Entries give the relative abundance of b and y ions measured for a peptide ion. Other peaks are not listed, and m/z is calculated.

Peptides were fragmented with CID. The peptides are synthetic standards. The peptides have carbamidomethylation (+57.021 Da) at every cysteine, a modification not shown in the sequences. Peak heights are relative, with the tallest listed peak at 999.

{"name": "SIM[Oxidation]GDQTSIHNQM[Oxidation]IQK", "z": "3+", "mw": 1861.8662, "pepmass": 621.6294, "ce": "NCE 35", "data": [[201.123,25,"b2"],[268.149,2,"y4^2"],[275.171,5,"y2"],[332.178,2,"y5^2"],[348.159,19,"b3"],[388.255,9,"y3"],[389.200,3,"y6^2"],[405.180,5,"b4"],[514.271,10,"y8^2"],[520.207,18,"b5"],[535.291,40,"y4"],[557.787,24,"y9^2"],[600.769,120,"b11^2"],[608.311,31,"y10^2"],[648.266,7,"b6"],[663.349,8,"y5"],[664.799,8,"b12^2"],[672.340,43,"y11^2"],[729.854,41,"y12^2"],[738.316,3,"b13^2"],[749.313,14,"b7"],[758.365,398,"y13^2"],[777.392,8,"y6"],[794.858,7,"b14^2"],[831.882,999,"y14^2"],[836.345,6,"b8"],[858.888,14,"b15^2"],[888.424,4,"y15^2"],[914.451,10,"y7"],[949.430,3,"b9"],[1027.535,4,"y8"],[1086.488,3,"b10"],[1114.567,4,"y9"],[1215.615,1,"y10"],[1328.590,1,"b12"],[1475.625,1,"b13"]]}

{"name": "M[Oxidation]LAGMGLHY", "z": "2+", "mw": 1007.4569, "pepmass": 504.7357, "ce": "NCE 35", "data": [[182.081,96,"y1"],[245.126,8,"y4^2"],[261.127,507,"b2"],[319.140,85,"y2"],[332.164,395,"b3"],[339.157,5,"y6^2"],[374.676,16,"y7^2"],[389.185,37,"b4"],[414.199,206,"b8^2"],[431.218,7,"y8^2"],[432.224,30,"y3"],[489.246,301,"y4"],[520.226,63,"b5"],[577.247,15,"b6"],[620.286,92,"y5"],[677.308,805,"y6"],[690.331,34,"b7"],[748.345,999,"y7"],[827.390,44,"b8"],[861.429,43,"y8"]]}

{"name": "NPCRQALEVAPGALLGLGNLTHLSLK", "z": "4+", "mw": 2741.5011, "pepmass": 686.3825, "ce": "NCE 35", "data": [[212.103,4,"b2"],[233.478,2,"y6^3"],[260.197,3,"y2"],[271.173,1,"y7^3"],[299.190,4,"y5^2"],[309.187,1,"y8^3"],[328.194,5,"y9^3"],[328.650,5,"b5^2"],[347.229,10,"y3"],[349.713,10,"y6^2"],[364.169,28,"b6^2"],[365.889,1,"y10^3"],[372.134,4,"b3"],[384.896,6,"y11^3"],[406.255,14,"y7^2"],[420.711,69,"b7^2"],[422.591,2,"y12^3"],[460.285,12,"y13^3"],[460.313,12,"y4"],[463.277,6,"y8^2"],[483.964,7,"y14^3"],[485.232,118,"b8^2"],[491.788,8,"y9^2"],[528.235,12,"b4"],[534.766,122,"b9^2"],[535.323,314,"y16^3"],[548.330,20,"y10^2"],[559.002,44,"y17^3"],[570.285,233,"b10^2"],[576.840,12,"y11^2"],[597.372,23,"y5"],[618.811,12,"b11^2"],[633.382,22,"y12^2"],[647.322,8,"b12^2"],[656.293,11,"b5"],[672.733,20,"y20^3"],[689.924,4,"y13^2"],[696.412,1,"y21^3"],[698.420,12,"y6"],[725.443,10,"y14^2"],[727.330,30,"b6"],[739.098,14,"y22^3"],[739.383,14,"b14^2"],[753.954,44,"y15^2"],[761.739,4,"b22^3"],[791.132,33,"y23^3"],[795.925,7,"b15^2"],[799.434,7,"b23^3"],[802.480,999,"y16^2"],[811.504,7,"y7"],[824.435,15,"b16^2"],[828.444,8,"b24^3"],[837.999,257,"y17^2"],[840.414,26,"b7"],[844.476,80,"y24^3"],[866.139,9,"b25^3"],[876.827,22,"y25^3"],[880.977,4,"b17^2"],[887.533,211,"y18^2"],[909.488,4,"b18^2"],[925.547,8,"y8"],[952.054,237,"y19^2"],[966.510,3,"b19^2"],[969.457,27,"b8"],[982.568,17,"y9"],[1008.596,47,"y20^2"],[1023.052,2,"b20^2"],[1044.115,4,"y21^2"],[1068.526,11,"b9"],[1073.576,3,"b21^2"],[1095.652,3,"y10"],[1139.563,39,"b10"],[1152.674,12,"y11"],[1186.195,1,"y23^2"],[1198.647,1,"b23^2"],[1265.758,3,"y12"],[1293.637,1,"b12"],[1314.736,1,"y25^2"],[1378.842,1,"y13"]]}

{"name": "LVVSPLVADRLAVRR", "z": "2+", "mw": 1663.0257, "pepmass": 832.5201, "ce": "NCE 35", "data": [[312.228,14,"b3"],[331.220,5,"y2"],[399.260,23,"b4"],[430.288,6,"y3"],[443.272,7,"y7^2"],[496.313,98,"b5"],[501.326,16,"y4"],[525.819,6,"b10^2"],[528.325,7,"y9^2"],[582.361,14,"b11^2"],[609.397,55,"b6"],[614.410,125,"y5"],[617.880,8,"b12^2"],[633.394,32,"y11^2"],[667.414,18,"b13^2"],[676.910,53,"y12^2"],[708.465,110,"b7"],[726.444,25,"y13^2"],[745.464,999,"b14^2"],[770.511,703,"y6"],[779.503,81,"b8"],[885.538,8,"y7"],[894.529,357,"b9"],[956.575,6,"y8"],[1050.631,39,"b10"],[1055.643,11,"y9"],[1163.715,21,"b11"],[1168.727,4,"y10"],[1234.752,25,"b12"],[1265.780,1,"y11"],[1333.820,72,"b13"],[1352.812,9,"y12"],[1451.880,3,"y13"],[1489.921,783,"b14"]]}

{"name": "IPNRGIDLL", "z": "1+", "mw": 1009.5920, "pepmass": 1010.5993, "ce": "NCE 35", "data": [[325.187,1,"b3"],[481.288,39,"b4"],[530.318,1,"y5"],[538.310,12,"b5"],[651.394,26,"b6"],[686.420,23,"y6"],[766.421,999,"b7"],[800.462,58,"y7"],[879.505,81,"b8"],[897.515,108,"y8"]]}

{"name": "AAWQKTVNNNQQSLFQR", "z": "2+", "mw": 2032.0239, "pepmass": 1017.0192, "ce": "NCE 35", "data": [[303.178,41,"y2"],[329.161,37,"b3"],[450.240,214,"b8^2"],[450.246,214,"y3"],[457.219,208,"b4"],[507.262,15,"b9^2"],[563.330,102,"y4"],[564.283,28,"b10^2"],[585.314,78,"b5"],[624.808,72,"y10^2"],[628.313,28,"b11^2"],[650.362,531,"y5"],[674.342,36,"y11^2"],[686.362,160,"b6"],[778.421,190,"y6"],[785.430,168,"b7"],[788.913,355,"y13^2"],[852.942,108,"y14^2"],[865.934,4,"b15^2"],[899.473,144,"b8"],[906.479,122,"y7"],[945.982,332,"y15^2"],[981.501,126,"y16^2"],[1134.565,423,"y9"],[1248.608,902,"y10"],[1255.618,68,"b11"],[1347.676,621,"y11"],[1383.676,48,"b12"],[1448.724,999,"y12"],[1470.708,30,"b13"],[1576.819,177,"y13"],[1583.792,85,"b14"],[1704.878,22,"y14"],[1730.861,26,"b15"],[1858.919,73,"b16"]]}

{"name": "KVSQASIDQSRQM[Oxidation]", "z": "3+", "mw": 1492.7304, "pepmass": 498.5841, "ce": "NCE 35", "data": [[158.105,1,"b3^2"],[166.053,143,"y1"],[222.134,4,"b4^2"],[228.171,24,"b2"],[269.126,29,"y4^2"],[294.112,53,"y2"],[301.169,59,"b6^2"],[315.203,47,"b3"],[333.155,115,"y5^2"],[357.711,104,"b7^2"],[390.669,301,"y6^2"],[415.224,139,"b8^2"],[443.261,106,"b4"],[447.211,145,"y7^2"],[450.213,210,"y3"],[479.254,483,"b9^2"],[514.298,178,"b5"],[522.770,103,"b10^2"],[526.245,171,"y9^2"],[537.245,384,"y4"],[590.275,172,"y10^2"],[601.330,999,"b6"],[633.791,52,"y11^2"],[664.849,554,"b12^2"],[665.304,507,"y5"],[683.325,57,"y12^2"],[714.414,307,"b7"],[780.331,201,"y6"],[829.441,103,"b8"],[893.415,22,"y7"],[957.500,6,"b9"],[980.447,4,"y8"],[1051.484,9,"y9"]]}